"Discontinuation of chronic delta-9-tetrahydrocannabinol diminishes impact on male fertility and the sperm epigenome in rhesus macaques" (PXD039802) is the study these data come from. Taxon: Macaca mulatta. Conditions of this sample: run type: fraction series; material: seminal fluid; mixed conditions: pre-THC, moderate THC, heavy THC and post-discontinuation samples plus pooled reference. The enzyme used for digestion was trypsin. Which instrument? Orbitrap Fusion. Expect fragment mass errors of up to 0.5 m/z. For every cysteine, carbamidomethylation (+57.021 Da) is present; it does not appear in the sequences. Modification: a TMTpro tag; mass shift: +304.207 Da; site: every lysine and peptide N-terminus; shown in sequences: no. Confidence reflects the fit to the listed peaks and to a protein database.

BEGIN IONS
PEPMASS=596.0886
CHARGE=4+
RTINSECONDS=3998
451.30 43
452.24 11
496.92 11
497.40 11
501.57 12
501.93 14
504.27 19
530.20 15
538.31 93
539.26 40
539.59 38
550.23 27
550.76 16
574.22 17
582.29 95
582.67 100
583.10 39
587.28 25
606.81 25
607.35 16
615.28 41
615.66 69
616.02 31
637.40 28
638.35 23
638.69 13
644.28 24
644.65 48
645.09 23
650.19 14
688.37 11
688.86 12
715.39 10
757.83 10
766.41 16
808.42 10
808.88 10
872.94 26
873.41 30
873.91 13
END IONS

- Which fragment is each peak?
    451.30 y1 +K
  538.31 y2 +S
  637.40 y3 +V
  766.41 y4 +E
  808.42 b11^2
  539.59 b11^3
  873.41 b12^2 +E
  582.67 b12^3
  615.66 b13^3 +V
  644.65 b14^3 +S
  452.24 y1 iso1
  539.26 y2 iso1

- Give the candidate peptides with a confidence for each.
  EVHLEPHVQEIEVSK
Est. probability: 98%

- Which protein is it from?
  Plasminogen (PLG, P12545), residues 642 to 656.